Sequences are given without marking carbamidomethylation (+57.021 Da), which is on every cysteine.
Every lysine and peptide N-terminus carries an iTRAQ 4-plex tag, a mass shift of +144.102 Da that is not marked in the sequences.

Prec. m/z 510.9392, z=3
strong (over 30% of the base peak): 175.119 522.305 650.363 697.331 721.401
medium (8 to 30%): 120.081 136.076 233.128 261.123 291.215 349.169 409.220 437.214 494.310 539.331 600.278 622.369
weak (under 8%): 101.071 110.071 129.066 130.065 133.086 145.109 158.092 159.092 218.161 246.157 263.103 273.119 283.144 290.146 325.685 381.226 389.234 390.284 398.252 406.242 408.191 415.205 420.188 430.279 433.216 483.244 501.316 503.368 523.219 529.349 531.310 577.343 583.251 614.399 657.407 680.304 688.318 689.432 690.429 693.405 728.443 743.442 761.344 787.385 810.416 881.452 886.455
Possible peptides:
1. TYLQALPYFDR | 99%
Formula: C70[13C]3H107N16[15N]O19 | Share of listed intensity explained: 78% | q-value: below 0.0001 | Measured neutral mass: 1529.796 Da | Residues the ladder does not order: none
Peaks accounted for:
- 697.331: y5
- 650.363: b4
- 522.305: b3
- 721.401: b5
- 175.119: y1
- 409.220: b2
- 600.278: y4
- 120.081: immonium F
- 233.128: int. PY-CO
- 437.214: y3
- 494.310: a3
- 136.076: immonium Y
- 261.123: int. PY
- 349.169: y5²⁺
- 622.369: a4
- 680.304: y5-NH3
- 246.157: b1
- 420.188: y3-NH3
- 273.119: y2-NH3
- 101.071: immonium Q
- 145.109: whole tag
- 523.219: int. PYFD
- 158.092: y1-NH3
- 881.452: y7
- 263.103: int. FD
- 381.226: a2
- 583.251: y4-NH3
- 408.191: int. PYF
- 810.416: y6
- 290.146: y2
- 693.405: a5
- 218.161: a1

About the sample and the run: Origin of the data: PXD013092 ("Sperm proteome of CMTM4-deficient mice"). Material from Mus musculus was analysed. Recorded for this sample: material: sperm; itraq mix: Cmtm4 knockout and wild type. The sample was digested using trypsin. The instrument used was Q Exactive.